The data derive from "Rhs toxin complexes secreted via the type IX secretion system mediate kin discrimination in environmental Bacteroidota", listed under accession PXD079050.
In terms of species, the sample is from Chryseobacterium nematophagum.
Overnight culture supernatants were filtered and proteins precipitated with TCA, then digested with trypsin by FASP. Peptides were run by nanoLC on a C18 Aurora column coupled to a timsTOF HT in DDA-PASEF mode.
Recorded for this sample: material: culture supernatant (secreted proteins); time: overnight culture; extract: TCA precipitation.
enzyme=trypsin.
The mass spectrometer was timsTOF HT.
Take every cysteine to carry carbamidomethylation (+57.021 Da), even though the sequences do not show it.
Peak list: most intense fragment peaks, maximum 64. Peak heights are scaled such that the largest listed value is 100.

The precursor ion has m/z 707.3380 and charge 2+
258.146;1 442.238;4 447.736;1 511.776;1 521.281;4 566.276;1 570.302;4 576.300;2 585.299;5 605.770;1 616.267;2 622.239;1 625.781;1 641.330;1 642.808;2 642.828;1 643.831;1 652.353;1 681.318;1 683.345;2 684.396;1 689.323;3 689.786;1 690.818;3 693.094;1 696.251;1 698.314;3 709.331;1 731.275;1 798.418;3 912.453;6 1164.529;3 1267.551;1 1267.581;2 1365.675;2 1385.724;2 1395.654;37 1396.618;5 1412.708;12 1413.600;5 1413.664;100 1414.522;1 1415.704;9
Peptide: EDEKNDLQHTGK, probability 90%
Formula: C57H92N18O24
Theoretical neutral mass: 1412.6532 Da
Share of listed intensity explained: 55%
Peptide ends: one end was not made by the enzyme
Annotation: y4 at 442.238, y9-18^2+ at 511.776, y5 at 570.302, y10-18^2+ at 576.300, y10^2+ at 585.299, b10^2+ at 605.770, b5 at 616.267, y11^2+ at 642.808, b6 at 731.275, y7 at 798.418, y8 at 912.453, b11 at 1267.551, y11-17 at 1267.581, parent at 1413.664